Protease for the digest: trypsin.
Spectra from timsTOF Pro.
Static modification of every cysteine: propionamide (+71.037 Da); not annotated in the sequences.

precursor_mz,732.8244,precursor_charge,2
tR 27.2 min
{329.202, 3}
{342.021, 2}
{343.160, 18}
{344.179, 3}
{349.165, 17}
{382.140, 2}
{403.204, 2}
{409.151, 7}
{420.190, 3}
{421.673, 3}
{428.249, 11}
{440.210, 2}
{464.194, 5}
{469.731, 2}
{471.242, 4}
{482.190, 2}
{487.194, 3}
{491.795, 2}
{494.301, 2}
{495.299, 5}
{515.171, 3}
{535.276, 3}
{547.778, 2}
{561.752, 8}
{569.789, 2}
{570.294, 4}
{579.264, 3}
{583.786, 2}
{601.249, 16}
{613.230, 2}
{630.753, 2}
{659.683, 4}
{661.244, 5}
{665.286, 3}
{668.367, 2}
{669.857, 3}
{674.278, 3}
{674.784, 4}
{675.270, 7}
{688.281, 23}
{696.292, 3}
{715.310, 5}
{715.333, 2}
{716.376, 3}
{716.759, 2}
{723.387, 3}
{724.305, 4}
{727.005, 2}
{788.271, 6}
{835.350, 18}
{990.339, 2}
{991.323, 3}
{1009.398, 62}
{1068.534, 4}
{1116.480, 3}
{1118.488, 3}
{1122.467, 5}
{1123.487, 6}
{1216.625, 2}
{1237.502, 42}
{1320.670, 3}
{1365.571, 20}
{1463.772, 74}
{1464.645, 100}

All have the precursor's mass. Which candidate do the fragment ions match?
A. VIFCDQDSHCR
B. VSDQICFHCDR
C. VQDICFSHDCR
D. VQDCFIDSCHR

Result: C, VQDICFSHDCR. Match counts for b and y ions: 4 for A, 3 for B, 12 for C and 6 for D.

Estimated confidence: near certain, 99%
Peak annotations: 343.160 -> b3, 349.165 -> y2, 409.151 -> internal CFS, 464.194 -> y3, 487.194 -> internal FSHD, 561.752 -> y8 2+, 601.249 -> y4, 674.278 -> y10-H2O 2+, 674.784 -> y10-NH3 2+, 688.281 -> y5, 724.305 -> precursor-NH3 2+, 835.350 -> y6, 1009.398 -> y7, 1116.480 -> b9, 1122.467 -> y8, 1237.502 -> y9, 1365.571 -> y10